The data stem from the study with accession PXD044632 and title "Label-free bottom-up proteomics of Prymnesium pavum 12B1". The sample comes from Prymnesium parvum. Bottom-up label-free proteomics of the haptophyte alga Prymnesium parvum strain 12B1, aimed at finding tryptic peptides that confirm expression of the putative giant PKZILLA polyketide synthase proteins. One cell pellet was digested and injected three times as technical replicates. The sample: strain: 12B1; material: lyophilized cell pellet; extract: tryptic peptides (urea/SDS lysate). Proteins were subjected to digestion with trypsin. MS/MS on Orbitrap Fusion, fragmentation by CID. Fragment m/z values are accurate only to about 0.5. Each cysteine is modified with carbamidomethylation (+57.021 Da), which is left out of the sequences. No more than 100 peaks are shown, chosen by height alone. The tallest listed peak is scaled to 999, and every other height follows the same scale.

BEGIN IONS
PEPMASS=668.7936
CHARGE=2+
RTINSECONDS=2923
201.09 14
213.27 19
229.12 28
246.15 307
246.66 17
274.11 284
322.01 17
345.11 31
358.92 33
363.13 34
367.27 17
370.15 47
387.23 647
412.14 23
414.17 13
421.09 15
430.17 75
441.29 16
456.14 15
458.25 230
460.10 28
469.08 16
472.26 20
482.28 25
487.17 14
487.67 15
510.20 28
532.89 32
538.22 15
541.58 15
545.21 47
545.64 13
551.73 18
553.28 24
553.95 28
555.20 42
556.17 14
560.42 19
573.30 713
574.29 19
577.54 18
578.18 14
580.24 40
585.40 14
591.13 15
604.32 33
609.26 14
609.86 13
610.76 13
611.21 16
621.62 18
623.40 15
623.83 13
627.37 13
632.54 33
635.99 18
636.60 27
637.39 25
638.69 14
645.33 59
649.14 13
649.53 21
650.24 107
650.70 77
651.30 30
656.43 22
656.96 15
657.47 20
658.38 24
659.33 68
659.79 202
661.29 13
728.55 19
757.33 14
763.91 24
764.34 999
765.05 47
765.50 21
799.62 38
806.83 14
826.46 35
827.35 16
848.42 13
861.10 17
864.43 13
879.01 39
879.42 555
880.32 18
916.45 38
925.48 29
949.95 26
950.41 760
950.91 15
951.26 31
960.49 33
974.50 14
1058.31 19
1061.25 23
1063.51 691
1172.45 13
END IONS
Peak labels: y_3 = 363.13, y_5 = 580.24, y_7 = 764.34, y_8 = 879.42, y_9 = 950.41, y_10 = 1063.51, b_2 = 274.11, b_3 = 387.23, b_4 = 458.25, b_5 = 573.30, y_3-H2O = 345.11, y_6-NH3 = 650.24, b_5-H2O = 555.20, a_2 = 246.15, a_4 = 430.17, a_5 = 545.21, parent-H2O^2 = 659.79, b_5-H2O iso1 = 556.17, b_5 iso1 = 574.29, y_8 iso1 = 880.32
Peptide call: CLLADPSGCSEK
Match confidence: very high
Modified residues: only the fixed ones | Backbone bonds with an ion: 6 of 11 | From protein: Thioredoxin domain-containing protein (AB1Y20_016992, A0AB34IC41) | Residues: 79-90 | Organism: Prymnesium parvum | Precursor neutral mass: 1335.573 Da | Order taken from the database: C1-L2, P6-S7, G8-C9, S10-K12